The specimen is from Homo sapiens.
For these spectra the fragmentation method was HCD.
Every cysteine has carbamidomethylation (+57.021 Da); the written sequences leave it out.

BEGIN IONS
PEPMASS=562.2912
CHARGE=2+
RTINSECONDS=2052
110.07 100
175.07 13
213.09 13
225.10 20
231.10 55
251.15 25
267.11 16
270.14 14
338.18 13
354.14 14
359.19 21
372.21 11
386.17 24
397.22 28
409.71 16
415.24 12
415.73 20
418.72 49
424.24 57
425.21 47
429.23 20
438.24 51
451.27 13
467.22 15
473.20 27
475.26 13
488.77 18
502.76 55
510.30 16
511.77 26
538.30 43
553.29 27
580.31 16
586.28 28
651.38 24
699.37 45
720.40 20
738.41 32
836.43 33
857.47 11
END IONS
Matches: {"SSLHLLSHET": "firm"}
PTMs: none
Elemental formula: C48H78N14O17
Calculated mass: 1122.5669 Da
Mass error: +0.8 ppm
Matched intensity: 82%
From protein: Centrosomal protein 43 (CEP43, O95684)
Location: 215-224
Neutral mass: 1122.568 Da
Assigned peaks:
- 386.17: y3
- 473.20: y4
- 586.28: y5
- 699.37: y6
- 836.43: y7
- 418.72: y7++
- 475.26: y8++
- 175.07: b2
- 425.21: b4
- 538.30: b5
- 651.38: b6
- 738.41: b7
- 438.24: b8++
- 502.76: b9++
- 231.10: y2-H2O
- 409.71: y7-H2O++
- 270.14: b3-H2O
- 720.40: b7-H2O
- 857.47: b8-H2O
- 429.23: b8-H2O++
- 397.22: a4
- 510.30: a5
- 553.29: precursor-H2O++
- 225.10: internal SH
- 251.15: internal LH
- 267.11: internal HE
- 338.18: internal SLH
- 354.14: internal SHE
- 451.27: internal SLHL
- 467.22: internal LSHE
- 110.07: Imm-H